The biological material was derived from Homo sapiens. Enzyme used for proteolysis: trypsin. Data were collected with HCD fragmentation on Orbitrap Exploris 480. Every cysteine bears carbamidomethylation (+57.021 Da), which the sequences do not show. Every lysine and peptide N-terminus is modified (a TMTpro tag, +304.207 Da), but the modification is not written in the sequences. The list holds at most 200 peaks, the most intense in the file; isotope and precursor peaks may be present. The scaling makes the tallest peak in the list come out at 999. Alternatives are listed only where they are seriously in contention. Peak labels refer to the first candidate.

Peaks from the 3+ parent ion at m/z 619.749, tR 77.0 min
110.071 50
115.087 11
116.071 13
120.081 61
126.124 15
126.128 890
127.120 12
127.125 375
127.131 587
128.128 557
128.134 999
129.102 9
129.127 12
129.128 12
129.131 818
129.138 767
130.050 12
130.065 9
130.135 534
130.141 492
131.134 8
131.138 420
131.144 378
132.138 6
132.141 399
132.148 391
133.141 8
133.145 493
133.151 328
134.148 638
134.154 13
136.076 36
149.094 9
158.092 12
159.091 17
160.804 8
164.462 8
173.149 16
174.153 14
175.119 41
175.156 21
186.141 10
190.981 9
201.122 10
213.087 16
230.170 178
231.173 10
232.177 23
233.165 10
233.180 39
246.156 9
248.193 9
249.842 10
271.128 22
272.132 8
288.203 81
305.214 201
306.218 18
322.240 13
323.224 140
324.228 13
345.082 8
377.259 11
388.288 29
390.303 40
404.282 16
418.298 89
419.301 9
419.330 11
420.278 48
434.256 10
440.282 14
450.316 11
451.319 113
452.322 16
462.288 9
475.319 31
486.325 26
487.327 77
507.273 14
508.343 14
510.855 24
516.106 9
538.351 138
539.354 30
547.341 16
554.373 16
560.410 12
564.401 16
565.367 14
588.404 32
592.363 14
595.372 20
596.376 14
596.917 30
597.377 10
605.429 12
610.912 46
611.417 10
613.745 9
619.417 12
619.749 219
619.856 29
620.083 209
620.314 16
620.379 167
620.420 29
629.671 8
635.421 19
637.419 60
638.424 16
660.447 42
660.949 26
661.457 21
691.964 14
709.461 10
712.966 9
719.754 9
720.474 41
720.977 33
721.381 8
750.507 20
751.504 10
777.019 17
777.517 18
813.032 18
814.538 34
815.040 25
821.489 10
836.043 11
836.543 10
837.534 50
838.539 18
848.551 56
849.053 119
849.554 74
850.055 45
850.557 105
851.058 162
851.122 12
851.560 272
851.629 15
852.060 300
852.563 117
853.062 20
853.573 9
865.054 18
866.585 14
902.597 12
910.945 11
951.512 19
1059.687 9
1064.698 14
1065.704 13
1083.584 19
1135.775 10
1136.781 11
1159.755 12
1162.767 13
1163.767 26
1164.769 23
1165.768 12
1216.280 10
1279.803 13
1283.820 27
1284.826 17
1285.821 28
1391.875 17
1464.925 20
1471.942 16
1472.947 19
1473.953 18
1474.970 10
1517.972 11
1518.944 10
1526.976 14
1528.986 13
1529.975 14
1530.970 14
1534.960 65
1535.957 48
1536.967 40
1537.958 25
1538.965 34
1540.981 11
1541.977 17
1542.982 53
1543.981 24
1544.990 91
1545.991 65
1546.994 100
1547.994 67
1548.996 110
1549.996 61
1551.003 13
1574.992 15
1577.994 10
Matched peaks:
  126.124 tag reporter
  126.128 tag reporter
  127.120 tag reporter
  127.125 tag reporter
  127.131 tag reporter
  128.128 tag reporter
  128.134 tag reporter
  129.127 tag reporter
  129.128 tag reporter
  129.131 tag reporter
  129.138 tag reporter
  130.135 tag reporter
  130.141 tag reporter
  131.134 tag reporter
  131.138 tag reporter
  131.144 tag reporter
  132.138 tag reporter
  132.141 tag reporter
  132.148 tag reporter
  133.141 tag reporter
  133.145 tag reporter
  133.151 tag reporter
  134.148 tag reporter
  134.154 tag reporter
  305.214 whole tag
  306.218 whole tag isotope
  390.303 a1
  418.298 b1
  419.301 b1 isotope
  451.319 y1
  452.322 y1 isotope
  475.319 b2
  510.855 b4++
  538.351 y2
  539.354 y2 isotope
  554.373 b5++
  560.410 a3
  588.404 b3
  610.912 b6++
  611.417 b6++ isotope
  613.745 precursor-H2O+++
  619.749 precursor+++
  620.083 precursor+++ isotope
  620.420 precursor+++ 2nd isotope
  635.421 y6++
  637.419 y3
  638.424 y3 isotope
  660.447 b7++
  660.949 b7++ isotope
  661.457 b7++ 2nd isotope
  691.964 y7++
  720.474 y8++
  720.977 y8++ isotope
  750.507 y4
  751.504 y4 isotope
  837.534 y5
  838.539 y5 isotope
Ranked matches:
1. LGLKSLVSK (very likely)
2. LGIKSLVSK (long shot)
Mods: only the fixed ones
Matched intensity: 71%
Backbone bonds with an ion: 8 of 8
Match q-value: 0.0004
Precursor neutral mass: 1856.225 Da
Residues whose order the peaks leave open: none